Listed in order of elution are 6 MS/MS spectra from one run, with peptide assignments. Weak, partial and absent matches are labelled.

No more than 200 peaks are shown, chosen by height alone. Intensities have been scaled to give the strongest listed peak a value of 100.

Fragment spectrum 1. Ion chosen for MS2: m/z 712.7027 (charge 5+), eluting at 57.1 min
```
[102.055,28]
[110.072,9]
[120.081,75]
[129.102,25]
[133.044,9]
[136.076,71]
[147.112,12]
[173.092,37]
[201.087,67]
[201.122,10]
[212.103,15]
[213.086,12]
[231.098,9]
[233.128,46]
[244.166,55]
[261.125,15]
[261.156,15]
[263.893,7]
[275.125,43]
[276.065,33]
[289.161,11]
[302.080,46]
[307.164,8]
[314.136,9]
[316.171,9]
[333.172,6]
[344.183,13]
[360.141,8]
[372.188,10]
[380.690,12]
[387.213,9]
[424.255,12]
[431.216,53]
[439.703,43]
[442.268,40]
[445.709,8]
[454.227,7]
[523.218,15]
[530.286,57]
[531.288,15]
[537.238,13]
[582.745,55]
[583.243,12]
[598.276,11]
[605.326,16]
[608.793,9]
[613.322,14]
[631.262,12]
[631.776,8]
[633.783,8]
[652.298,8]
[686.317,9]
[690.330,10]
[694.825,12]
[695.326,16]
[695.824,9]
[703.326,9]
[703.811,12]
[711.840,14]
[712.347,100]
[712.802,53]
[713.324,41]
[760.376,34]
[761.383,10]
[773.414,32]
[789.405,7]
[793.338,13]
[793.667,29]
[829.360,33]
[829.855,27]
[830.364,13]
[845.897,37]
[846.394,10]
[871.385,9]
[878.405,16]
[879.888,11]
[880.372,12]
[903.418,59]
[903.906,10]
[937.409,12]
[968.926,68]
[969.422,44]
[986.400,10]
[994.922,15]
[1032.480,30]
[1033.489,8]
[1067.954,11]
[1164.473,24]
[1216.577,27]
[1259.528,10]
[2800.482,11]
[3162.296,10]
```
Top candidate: HHGVVTEEC(+57.02)DPYFDNTGC(+57.02)SHPGC(+57.02)EPAYPTPK isolated at M+1
Match confidence: 95%
Molecular formula: C152H216N42O52S3
Explained intensity: 51%
Matched peaks: 120.081: immonium F, 136.076: immonium Y, 530.286: b5, 582.745: b10++, 244.166: y2, 431.216: b4, 233.128: PY-CO internal, 275.125: b2, 442.268: y4, 760.376: b7, 276.065: C(+57.02)D internal, 829.360: y15++, 773.414: y7, 102.055: immonium E, 1216.577: y11, 829.855: y15++ 13C, 129.102: y1-H2O, 1164.473: b10, 605.326: y5, 531.288: b5 13C, 523.218: DPYF internal, 261.125: PY internal, 613.322: b6-H2O, 830.364: y15++ 13C2, 583.243: b10++ 13C, 147.112: y1, 631.262: b11++, 424.255: y4-H2O, 380.690: b7++, 213.086: DP internal, 879.888: y16++, 1067.954: y19++, 201.122: VT internal, 761.383: b7 13C, 387.213: y7++, 110.072: immonium H, 133.044: immonium C(cam), 231.098: TE internal, 314.136: b3-H2O, 316.171: b6++, 608.793: y11++, 871.385: y16-NH3++, 307.164: b6-H2O++, 360.141: TEE internal

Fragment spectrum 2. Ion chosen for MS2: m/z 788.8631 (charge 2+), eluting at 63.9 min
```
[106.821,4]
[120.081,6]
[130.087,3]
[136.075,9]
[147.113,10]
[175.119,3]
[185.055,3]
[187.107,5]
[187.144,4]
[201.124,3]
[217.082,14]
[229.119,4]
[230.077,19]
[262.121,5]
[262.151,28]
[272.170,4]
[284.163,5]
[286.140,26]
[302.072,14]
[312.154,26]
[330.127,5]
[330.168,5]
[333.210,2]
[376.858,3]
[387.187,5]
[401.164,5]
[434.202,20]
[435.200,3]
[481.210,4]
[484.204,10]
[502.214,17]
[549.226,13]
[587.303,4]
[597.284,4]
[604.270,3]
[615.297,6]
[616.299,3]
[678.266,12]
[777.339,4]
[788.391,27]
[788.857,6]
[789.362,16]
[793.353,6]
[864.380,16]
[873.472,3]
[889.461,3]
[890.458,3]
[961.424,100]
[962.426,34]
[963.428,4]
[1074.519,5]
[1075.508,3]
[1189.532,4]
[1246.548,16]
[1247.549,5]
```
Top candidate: DTIGDLPSVEN(+0.98)GDSR isolated at M+1
Match confidence: 90%
Molecular formula: C63H102N18O29
Explained intensity: 71%
Matched peaks: 961.424: y9, 962.426: y9 13C, 262.151: y2, 286.140: IGD internal, 312.154: b3-H2O, 434.202: y4, 502.214: b5, 1246.548: y12, 864.380: y8, 217.082: b2, 549.226: y5, 678.266: y6, 484.204: b5-H2O, 615.297: b6, 1074.519: y10, 401.164: VEN(+0.98)G internal, 387.187: b4, 1247.549: y12 13C, 330.168: b3, 187.107: SV internal, 284.163: PSV internal, 963.428: y9 13C2, 481.210: y9++, 229.119: DL internal, 587.303: a6, 1189.532: y11, 597.284: b6-H2O, 777.339: y7, 201.124: DL-CO internal, 175.119: y1, 616.299: b6 13C

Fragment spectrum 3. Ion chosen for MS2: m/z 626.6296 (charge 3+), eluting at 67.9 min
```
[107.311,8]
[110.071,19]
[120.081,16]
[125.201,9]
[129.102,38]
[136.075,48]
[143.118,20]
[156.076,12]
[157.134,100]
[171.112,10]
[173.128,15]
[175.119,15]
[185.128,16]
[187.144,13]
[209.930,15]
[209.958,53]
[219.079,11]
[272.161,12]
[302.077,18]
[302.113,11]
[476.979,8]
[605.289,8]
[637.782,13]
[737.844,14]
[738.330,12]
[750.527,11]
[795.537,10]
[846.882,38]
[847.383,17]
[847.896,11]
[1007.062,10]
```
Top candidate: AISMSLEM(+15.99)EEHESVLR isolated at M+1
Match confidence: 85%
Competing matches: something else (confidence 15%)
Molecular formula: C77H129N21O29S2
Explained intensity: 38%
Matched peaks: 157.134: a2, 846.882: y14++, 110.071: immonium H, 847.383: y14++ 13C, 185.128: b2, 175.119: y1, 737.844: y12++, 272.161: b3

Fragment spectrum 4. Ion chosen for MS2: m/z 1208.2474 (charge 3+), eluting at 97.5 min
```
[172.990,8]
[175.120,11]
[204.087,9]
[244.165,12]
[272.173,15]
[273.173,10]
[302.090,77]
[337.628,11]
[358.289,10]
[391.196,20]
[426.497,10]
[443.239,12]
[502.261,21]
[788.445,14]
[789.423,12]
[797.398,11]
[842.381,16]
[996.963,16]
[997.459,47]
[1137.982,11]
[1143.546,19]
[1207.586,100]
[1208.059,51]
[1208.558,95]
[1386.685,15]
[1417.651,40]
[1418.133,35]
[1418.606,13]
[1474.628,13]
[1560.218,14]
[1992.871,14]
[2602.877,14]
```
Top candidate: VAIGYGIN(+0.98)PSDENSVIPEM(+15.99)IHTVC(+57.02)PDFSLDTSK
Match confidence: 30%
Competing matches: VAIGYGINPSDEN(+0.98)SVIPEM(+15.99)IHTVC(+57.02)PDFSLDTSK (confidence 20%); PVFSVNFSPNGYHLASGGEDNQC(+57.02)RIWDLRMR (confidence 10%); something else (confidence 40%)
Matched peaks (top candidate): 1417.651: y25++, 391.196: IGYG internal, 996.963: y17++, 1992.871: y17, 1560.218: y28++, 789.423: b8, 797.398: y7

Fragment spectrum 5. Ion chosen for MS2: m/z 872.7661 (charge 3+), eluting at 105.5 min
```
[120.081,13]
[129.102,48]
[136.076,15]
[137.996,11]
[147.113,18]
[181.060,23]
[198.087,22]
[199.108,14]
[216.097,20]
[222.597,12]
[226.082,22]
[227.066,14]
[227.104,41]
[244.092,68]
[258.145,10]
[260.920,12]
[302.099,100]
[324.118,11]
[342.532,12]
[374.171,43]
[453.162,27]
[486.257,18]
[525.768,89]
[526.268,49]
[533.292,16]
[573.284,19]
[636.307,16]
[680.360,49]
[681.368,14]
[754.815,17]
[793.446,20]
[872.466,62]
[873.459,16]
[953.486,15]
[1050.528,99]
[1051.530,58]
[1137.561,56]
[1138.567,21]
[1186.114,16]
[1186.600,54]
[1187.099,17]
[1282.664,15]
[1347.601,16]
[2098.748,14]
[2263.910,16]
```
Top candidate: QDPEFYVLKEDISPC(+57.02)IFGSIEK isolated at M+2
Match confidence: 90%
Molecular formula: C119H180N26O38S
Explained intensity: 66%
Matched peaks: 1050.528: y9, 525.768: y9++, 244.092: b2, 1051.530: y9 13C, 1137.561: y10, 526.268: y9++ 13C, 680.360: y6, 129.102: y1-H2O, 374.171: PEF internal, 227.104: PE internal, 453.162: b4-NH3, 226.082: b2-H2O, 1138.567: y10 13C, 793.446: y7, 216.097: a2, 486.257: LKED internal, 147.113: y1, 533.292: y5, 636.307: PEFYV internal, 1347.601: b11-NH3, 136.076: immonium Y, 681.368: y6 13C, 199.108: PE-CO internal, 227.066: b2-NH3, 120.081: immonium F, 324.118: b3-NH3, 258.145: y2-H2O

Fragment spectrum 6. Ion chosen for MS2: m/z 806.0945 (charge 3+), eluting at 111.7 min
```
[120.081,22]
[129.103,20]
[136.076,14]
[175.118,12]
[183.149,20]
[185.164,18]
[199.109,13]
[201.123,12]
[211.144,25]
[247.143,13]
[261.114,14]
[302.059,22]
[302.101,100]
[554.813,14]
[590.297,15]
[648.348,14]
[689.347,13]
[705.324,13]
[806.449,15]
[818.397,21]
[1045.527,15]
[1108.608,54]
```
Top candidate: IPIFTWDSPSILNIEVGDKDR isolated at M+1
Match confidence: 90%
Molecular formula: C110H171N27O34
Explained intensity: 30%
Matched peaks: 211.144: b2, 120.081: immonium F, 818.397: y7, 183.149: a2, 1045.527: y9, 590.297: y5, 689.347: y6, 175.118: y1

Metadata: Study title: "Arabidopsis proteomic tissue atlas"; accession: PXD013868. The sample under study is from Arabidopsis thaliana. Experimental condition: strain: Columbia-0; genotype: wild type. Digestion: trypsin. Run on Q Exactive HF, fragmented with HCD.